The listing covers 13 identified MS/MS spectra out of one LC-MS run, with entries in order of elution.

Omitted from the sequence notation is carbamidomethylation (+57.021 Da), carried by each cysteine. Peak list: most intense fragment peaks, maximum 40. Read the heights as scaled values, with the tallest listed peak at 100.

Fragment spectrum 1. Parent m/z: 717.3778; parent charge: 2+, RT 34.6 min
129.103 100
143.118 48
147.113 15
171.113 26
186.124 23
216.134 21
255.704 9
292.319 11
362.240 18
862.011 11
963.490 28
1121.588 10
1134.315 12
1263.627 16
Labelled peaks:
| m/z | ion |
|---|---|
| 147.113 | y(1) +K |
| 362.240 | y(3) +SK |
| 963.490 | y(8) |
| 1263.627 | y(11) +DGK |
| 171.113 | b(2) +GL |
| 129.103 | y(1)-H2O |
| 143.118 | a(2) |
| 186.124 | int. GK |
| 216.134 | int. SK |
Proposed peptides:
#1 GLDGKEETLESKK - highly likely, 90%
Theoretical neutral mass: 1432.7409 Da; Error: +0.1 ppm

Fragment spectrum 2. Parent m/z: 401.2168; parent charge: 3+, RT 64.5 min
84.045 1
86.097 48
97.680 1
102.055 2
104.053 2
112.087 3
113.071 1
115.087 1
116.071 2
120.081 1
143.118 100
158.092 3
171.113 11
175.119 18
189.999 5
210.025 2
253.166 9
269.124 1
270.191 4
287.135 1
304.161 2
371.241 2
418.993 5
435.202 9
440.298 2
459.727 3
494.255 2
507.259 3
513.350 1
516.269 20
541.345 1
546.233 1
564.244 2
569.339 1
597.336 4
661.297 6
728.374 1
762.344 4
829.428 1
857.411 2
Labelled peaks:
| m/z | ion |
|---|---|
| 175.119 | y(1) +R |
| 304.161 | y(2) +E |
| 435.202 | y(3) +M |
| 564.244 | y(4) +E |
| 661.297 | y(5) +P |
| 762.344 | y(6) +T |
| 459.727 | y(7)^2+ +R |
| 516.269 | y(8)^2+ +L |
| 171.113 | b(2) +GI |
| 440.298 | b(4) +LR |
| 541.345 | b(5) +T |
| 158.092 | y(1)-NH3 |
| 287.135 | y(2)-NH3 |
| 546.233 | y(4)-H2O |
| 507.259 | y(8)-H2O^2+ |
| 143.118 | a(2) |
| 513.350 | a(5) |
| 270.191 | int. LR |
| 371.241 | int. LRT |
| 84.045 | imm E-H2O |
| 86.097 | imm L/I |
| 102.055 | imm E |
| 104.053 | imm M |
| 112.087 | imm R-NH3 |
Proposed peptides:
#1 GILRTPEMER - almost certain, 99%
Theoretical neutral mass: 1200.6285 Da; Error: +0.1 ppm

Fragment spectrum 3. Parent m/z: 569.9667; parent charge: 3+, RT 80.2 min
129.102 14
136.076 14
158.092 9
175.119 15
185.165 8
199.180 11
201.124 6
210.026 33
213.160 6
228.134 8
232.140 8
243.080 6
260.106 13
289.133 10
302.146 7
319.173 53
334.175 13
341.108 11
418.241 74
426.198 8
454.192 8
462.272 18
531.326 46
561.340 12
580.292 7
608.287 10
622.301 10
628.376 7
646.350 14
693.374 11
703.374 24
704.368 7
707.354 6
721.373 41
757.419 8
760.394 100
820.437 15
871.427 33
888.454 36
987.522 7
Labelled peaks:
| m/z | ion |
|---|---|
| 175.119 | y(1) +R |
| 232.140 | y(2) +G |
| 319.173 | y(3) +S |
| 418.241 | y(4) +V |
| 531.326 | y(5) +I |
| 646.350 | y(6) +D |
| 703.374 | y(7) +G |
| 760.394 | y(8) +G |
| 888.454 | y(9) +Q |
| 987.522 | y(10) +V |
| 260.106 | b(2) +VC |
| 608.287 | b(5) +KGY |
| 721.373 | b(6) +L |
| 820.437 | b(7) +V |
| 158.092 | y(1)-NH3 |
| 302.146 | y(3)-NH3 |
| 871.427 | y(9)-NH3 |
| 580.292 | a(5) |
| 693.374 | a(6) |
| 185.165 | int. LV-CO |
| 213.160 | int. LV |
| 228.134 | int. VQ |
| 289.133 | int. CK |
| 334.175 | int. GYL |
| 462.272 | int. KGYL |
| 136.076 | imm Y |
Proposed peptides:
#1 VCKGYLVQGGDIVSGR - almost certain, 99%
Theoretical neutral mass: 1706.8774 Da; Error: +0.5 ppm

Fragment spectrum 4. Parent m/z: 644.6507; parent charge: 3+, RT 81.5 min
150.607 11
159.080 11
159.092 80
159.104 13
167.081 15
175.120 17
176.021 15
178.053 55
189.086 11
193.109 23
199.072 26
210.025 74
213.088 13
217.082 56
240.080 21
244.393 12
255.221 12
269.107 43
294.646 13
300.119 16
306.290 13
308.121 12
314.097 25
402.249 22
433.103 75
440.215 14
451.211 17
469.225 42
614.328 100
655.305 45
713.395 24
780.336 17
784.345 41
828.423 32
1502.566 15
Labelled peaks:
| m/z | ion |
|---|---|
| 175.120 | y(1) +R |
| 402.249 | y(3) +LN |
| 614.328 | y(5) +PD |
| 713.395 | y(6) +V |
| 828.423 | y(7) +D |
| 780.336 | b(6) |
| 440.215 | int. DPNL |
Proposed peptides:
#1 KHFDHDPNLDVPDLNR - highly likely, 90%
Theoretical neutral mass: 1930.9286 Da; Error: +0.9 ppm

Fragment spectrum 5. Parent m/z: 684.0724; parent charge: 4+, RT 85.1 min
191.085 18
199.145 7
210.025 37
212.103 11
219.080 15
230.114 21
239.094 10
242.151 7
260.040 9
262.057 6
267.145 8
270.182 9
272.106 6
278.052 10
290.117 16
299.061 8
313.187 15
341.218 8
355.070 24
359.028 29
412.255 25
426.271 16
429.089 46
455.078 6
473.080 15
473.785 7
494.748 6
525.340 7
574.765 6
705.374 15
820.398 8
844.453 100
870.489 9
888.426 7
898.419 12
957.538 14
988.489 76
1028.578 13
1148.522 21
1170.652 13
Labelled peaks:
| m/z | ion |
|---|---|
| 705.374 | y(6) |
| 820.398 | y(7) +D |
| 988.489 | y(9) +PA |
| 494.748 | y(9)^2+ |
| 1148.522 | y(10) +C |
| 574.765 | y(10)^2+ |
| 898.419 | y(16)^2+ |
| 230.114 | b(3) +AAS |
| 212.103 | b(3)-H2O |
| 272.106 | int. ASM-H2O |
| 290.117 | int. ASM |
| 313.187 | int. ALQ |
Proposed peptides:
#1 AASMALQQHPDINAHCPADCSALVR - highly likely, 90%
Theoretical neutral mass: 2732.2581 Da; Error: +0.9 ppm

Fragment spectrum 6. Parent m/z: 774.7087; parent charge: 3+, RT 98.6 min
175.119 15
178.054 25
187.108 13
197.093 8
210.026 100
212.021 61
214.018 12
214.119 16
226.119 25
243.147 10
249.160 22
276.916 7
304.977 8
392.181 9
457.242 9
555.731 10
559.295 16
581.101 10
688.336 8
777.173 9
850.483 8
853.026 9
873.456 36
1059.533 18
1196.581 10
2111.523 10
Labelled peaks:
| m/z | ion |
|---|---|
| 175.119 | y(1) +R |
| 559.295 | y(5) |
| 688.336 | y(6) +E |
| 873.456 | y(8) +GK |
| 1059.533 | y(9) +W |
| 214.119 | b(2) +VN |
| 457.242 | b(4) +KD |
| 197.093 | b(2)-NH3 |
| 392.181 | int. IDY |
Proposed peptides:
#1 VNKDFIDYMHWGKEQGQAR - highly likely, 90%
Theoretical neutral mass: 2321.1011 Da; Error: +1.3 ppm

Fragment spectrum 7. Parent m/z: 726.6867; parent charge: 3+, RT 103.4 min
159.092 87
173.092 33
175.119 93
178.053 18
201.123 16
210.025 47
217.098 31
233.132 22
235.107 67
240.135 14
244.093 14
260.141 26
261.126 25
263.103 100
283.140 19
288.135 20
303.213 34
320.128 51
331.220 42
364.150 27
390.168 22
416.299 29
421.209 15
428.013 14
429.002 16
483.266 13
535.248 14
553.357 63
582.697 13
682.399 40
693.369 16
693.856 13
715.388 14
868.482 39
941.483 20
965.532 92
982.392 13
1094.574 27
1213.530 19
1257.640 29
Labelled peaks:
| m/z | ion |
|---|---|
| 175.119 | y(1) +R |
| 303.213 | y(2) +K |
| 416.299 | y(3) +L |
| 553.357 | y(4) +H |
| 682.399 | y(5) +E |
| 868.482 | y(6) +W |
| 965.532 | y(7) +P |
| 483.266 | y(7)^2+ |
| 1094.574 | y(8) +E |
| 1257.640 | y(9) +Y |
| 693.369 | y(10)^2+ +K |
| 263.103 | b(2) +FD |
| 364.150 | b(3) +T |
| 235.107 | a(2) |
| 244.093 | int. NE |
| 260.141 | int. TW-CO |
| 288.135 | int. TW |
| 390.168 | int. YEP |
| 421.209 | int. EKY |
| 535.248 | int. NEKY |
| 159.092 | imm W |
Proposed peptides:
#1 FDTWNEKYEPWEHLKR - almost certain, 99%
Theoretical neutral mass: 2177.0330 Da; Error: +2.4 ppm

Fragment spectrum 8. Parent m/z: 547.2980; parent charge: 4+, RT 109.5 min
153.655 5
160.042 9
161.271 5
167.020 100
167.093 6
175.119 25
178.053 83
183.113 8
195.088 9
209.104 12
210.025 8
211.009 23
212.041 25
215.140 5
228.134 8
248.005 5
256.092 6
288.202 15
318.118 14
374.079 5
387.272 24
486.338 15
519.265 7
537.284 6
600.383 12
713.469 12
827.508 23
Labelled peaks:
| m/z | ion |
|---|---|
| 175.119 | y(1) +R |
| 288.202 | y(2) +I |
| 387.272 | y(3) +V |
| 486.338 | y(4) +V |
| 600.383 | y(5) +N |
| 713.469 | y(6) +L |
| 827.508 | y(7) +N |
| 228.134 | b(2) +LN |
| 537.284 | b(5) +AHT |
| 519.265 | b(5)-H2O |
Proposed peptides:
#1 LNAHTLGSELEGHNLNVVIR - highly likely, 90%
Theoretical neutral mass: 2185.1604 Da; Error: +1.2 ppm

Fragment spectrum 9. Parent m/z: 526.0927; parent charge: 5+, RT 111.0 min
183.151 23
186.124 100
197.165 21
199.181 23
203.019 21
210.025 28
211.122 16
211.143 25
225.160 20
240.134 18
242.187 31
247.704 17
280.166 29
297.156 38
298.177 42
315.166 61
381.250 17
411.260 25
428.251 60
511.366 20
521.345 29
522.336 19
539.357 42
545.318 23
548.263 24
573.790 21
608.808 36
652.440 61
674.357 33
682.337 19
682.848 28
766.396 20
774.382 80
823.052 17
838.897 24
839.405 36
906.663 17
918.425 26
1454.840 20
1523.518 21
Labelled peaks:
| m/z | ion |
|---|---|
| 548.263 | y(4) |
| 918.425 | y(7) +PCL |
| 608.808 | y(10)^2+ +AAR |
| 682.337 | y(11)^2+ +F |
| 774.382 | y(13)^2+ +PS |
| 838.897 | y(14)^2+ +E |
| 242.187 | b(2) +KL |
| 539.357 | b(5) +PLS |
| 652.440 | b(6) +L |
| 225.160 | b(2)-NH3 |
| 521.345 | b(5)-H2O |
| 522.336 | b(5)-NH3 |
| 280.166 | int. PLS-H2O |
| 297.156 | int. GKE-H2O |
| 298.177 | int. PLS |
| 315.166 | int. GKE |
| 411.260 | int. LPLS |
| 428.251 | int. IGKE |
| 839.405 | y(14)^2+ M+1 |
Proposed peptides:
#1 KLPLSLIGKEPSFAARPCLNCVR - highly likely, 90%
Theoretical neutral mass: 2625.4247 Da; Error: +0.9 ppm

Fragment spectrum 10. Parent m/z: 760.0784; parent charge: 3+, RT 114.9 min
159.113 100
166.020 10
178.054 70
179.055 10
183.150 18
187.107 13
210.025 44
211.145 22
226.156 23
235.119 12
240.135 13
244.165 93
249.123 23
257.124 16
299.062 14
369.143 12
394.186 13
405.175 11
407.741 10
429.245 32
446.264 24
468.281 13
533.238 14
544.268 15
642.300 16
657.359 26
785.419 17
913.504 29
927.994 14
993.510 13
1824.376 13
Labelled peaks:
| m/z | ion |
|---|---|
| 244.165 | y(2) +PK |
| 429.245 | y(4) +GQ |
| 544.268 | y(5) +D |
| 657.359 | y(6) +L |
| 785.419 | y(7) +Q |
| 913.504 | y(8) +K |
| 405.175 | b(3) +FEQ |
| 533.238 | b(4) +Q |
| 993.510 | b(8) |
| 226.156 | y(2)-H2O |
| 249.123 | a(2) |
| 394.186 | int. QQH |
Proposed peptides:
#1 FEQQHPLLSTALKQLDGQPK - highly likely, 90%
Theoretical neutral mass: 2277.2117 Da; Error: +0.7 ppm

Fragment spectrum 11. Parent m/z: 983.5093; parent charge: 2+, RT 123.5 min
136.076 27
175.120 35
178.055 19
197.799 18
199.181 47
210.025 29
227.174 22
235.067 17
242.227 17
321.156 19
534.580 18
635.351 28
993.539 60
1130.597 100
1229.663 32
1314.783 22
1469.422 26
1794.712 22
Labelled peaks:
| m/z | ion |
|---|---|
| 175.120 | y(1) +R |
| 635.351 | y(5) |
| 993.539 | y(9) |
| 1130.597 | y(10) +H |
| 1229.663 | y(11) +V |
| 227.174 | b(2) +LL |
| 321.156 | y(2)-NH3 |
| 199.181 | a(2) |
| 136.076 | imm Y |
Proposed peptides:
#1 LLYDMTVHGTSLPSIYR - highly likely, 90%
Theoretical neutral mass: 1965.0030 Da; Error: +0.5 ppm

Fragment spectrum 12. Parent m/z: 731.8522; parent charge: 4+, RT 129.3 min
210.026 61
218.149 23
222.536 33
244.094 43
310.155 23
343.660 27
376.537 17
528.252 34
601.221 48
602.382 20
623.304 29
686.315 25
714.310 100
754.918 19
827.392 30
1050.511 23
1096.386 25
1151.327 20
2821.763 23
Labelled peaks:
| m/z | ion |
|---|---|
| 218.149 | y(2) +AK |
| 602.382 | y(6) |
| 310.155 | b(3) +TAH |
| 601.221 | b(5) +MC |
| 714.310 | b(6) +I |
| 827.392 | b(7) +L |
| 686.315 | a(6) |
Proposed peptides:
#1 TAHMCILADDCEDEEYKKLVTALAK - highly likely, 90%
Theoretical neutral mass: 2923.3766 Da; Error: +1.1 ppm

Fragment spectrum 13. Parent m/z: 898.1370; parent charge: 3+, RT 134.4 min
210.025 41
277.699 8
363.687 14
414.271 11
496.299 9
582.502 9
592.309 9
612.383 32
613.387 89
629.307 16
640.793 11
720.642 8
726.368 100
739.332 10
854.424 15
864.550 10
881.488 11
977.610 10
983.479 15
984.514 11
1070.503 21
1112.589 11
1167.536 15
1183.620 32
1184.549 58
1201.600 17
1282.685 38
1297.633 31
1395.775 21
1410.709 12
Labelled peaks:
| m/z | ion |
|---|---|
| 629.307 | y(5) |
| 726.368 | y(6) +P |
| 363.687 | y(6)^2+ |
| 854.424 | y(7) +Q |
| 983.479 | y(8) +E |
| 1070.503 | y(9) +S |
| 1184.549 | y(10) +N |
| 1297.633 | y(11) +L |
| 1410.709 | y(12) +L |
| 1112.589 | b(10) |
| 1183.620 | b(11) +A |
| 592.309 | b(11)^2+ |
| 1282.685 | b(12) +V |
| 1395.775 | b(13) +L |
| 1167.536 | y(10)-NH3 |
| 640.793 | y(11)-NH3^2+ |
Proposed peptides:
#1 KLGLEEALEEAVLLNSEQPPGHYR - highly likely, 90%
Theoretical neutral mass: 2691.3868 Da; Error: +0.9 ppm

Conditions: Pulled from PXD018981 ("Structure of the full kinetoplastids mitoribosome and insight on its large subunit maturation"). Species in the dataset: Leishmania tarentolae and Trypanosoma cruzi cruzi. The digestion used trypsin. MS/MS acquired on Q Exactive.